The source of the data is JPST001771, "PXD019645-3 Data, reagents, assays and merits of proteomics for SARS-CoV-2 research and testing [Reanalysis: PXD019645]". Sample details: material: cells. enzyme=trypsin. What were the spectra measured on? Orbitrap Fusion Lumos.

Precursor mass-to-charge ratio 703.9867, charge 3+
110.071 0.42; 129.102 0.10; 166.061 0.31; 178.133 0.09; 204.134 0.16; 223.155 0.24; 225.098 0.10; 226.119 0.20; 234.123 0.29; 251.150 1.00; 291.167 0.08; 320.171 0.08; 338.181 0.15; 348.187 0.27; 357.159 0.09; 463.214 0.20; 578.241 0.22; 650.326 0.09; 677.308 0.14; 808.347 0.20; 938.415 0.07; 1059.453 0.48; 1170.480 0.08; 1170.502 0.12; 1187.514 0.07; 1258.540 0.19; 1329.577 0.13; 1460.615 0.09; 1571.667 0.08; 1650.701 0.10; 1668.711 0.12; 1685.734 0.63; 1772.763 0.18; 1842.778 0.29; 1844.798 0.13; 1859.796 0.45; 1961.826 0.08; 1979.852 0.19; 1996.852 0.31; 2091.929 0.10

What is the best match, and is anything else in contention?
LHSSPQMAAQHNMVDDGSGK
Confidence in the match: near certain, 99%

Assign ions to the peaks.
ion	m/z
imm(H)	110.071
y1-H2O+	129.102
y2+	204.134
a2+	223.155
int. HS	225.098
int. PQ	226.119
b2+	251.150
y3+	291.167
b3-H2O+	320.171
b3+	338.181
y4+	348.187
int. PQM	357.159
y5+	463.214
y6+	578.241
b6+	650.326
y7+	677.308
y8+	808.347
y10+	1059.453
y11-NH3+	1170.480
y11+	1187.514
y12+	1258.540
y13+	1329.577
y14+	1460.615
y15-NH3+	1571.667
y16-NH3+	1668.711
y16+	1685.734
y17+	1772.763
y18-NH3+	1842.778
y18+	1859.796
y19+	1996.852

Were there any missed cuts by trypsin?
Zero missed sites.

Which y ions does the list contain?
y2, y3, y4, y5, y6, y7, y8, y10, y11, y12, y13, y14, y16, y17, y18 and y19.